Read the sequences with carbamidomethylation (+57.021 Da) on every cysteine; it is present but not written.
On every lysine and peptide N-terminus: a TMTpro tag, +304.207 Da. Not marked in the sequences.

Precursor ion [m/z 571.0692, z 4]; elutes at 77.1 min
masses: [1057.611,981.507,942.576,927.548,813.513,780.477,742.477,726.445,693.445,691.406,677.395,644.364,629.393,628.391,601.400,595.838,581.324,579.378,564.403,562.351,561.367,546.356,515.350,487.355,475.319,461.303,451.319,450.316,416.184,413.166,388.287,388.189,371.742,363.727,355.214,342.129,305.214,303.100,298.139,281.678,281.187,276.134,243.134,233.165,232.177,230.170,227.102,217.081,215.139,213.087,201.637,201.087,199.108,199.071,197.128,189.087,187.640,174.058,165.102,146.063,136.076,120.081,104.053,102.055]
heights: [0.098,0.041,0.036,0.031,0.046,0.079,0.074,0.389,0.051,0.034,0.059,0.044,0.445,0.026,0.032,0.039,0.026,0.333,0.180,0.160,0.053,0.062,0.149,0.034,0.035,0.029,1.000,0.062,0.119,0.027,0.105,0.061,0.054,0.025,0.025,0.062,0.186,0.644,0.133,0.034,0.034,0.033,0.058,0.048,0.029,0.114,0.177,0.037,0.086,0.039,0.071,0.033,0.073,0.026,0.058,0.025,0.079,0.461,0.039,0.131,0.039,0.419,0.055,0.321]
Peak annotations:
102.055 Imm-E
120.081 Imm-F
298.139 internal PEA
305.214 tag ion
342.129 internal EDP
413.166 internal AEDP
451.319 y1
487.355 a2
515.350 b2
564.403 y2
601.400 a3
629.393 b3
693.445 y3
742.477 b4
780.477 y4
813.513 b5
927.548 y5
Candidate: PLNLAEDPEAFSELK
Reliability: firm, 99%
Modified residues: only the fixed ones; Calculated mass: 2280.2499 Da; Precursor mass error: -0.9 ppm; Intensity explained: 43%; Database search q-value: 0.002; Neutral mass: 2280.248 Da

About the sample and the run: Organism(s): Arabidopsis thaliana. Recorded for this sample: material: seedlings; medium: MS solid medium. Protease for the digest: trypsin. Fragmentation by HCD; spectra measured on Q Exactive HF.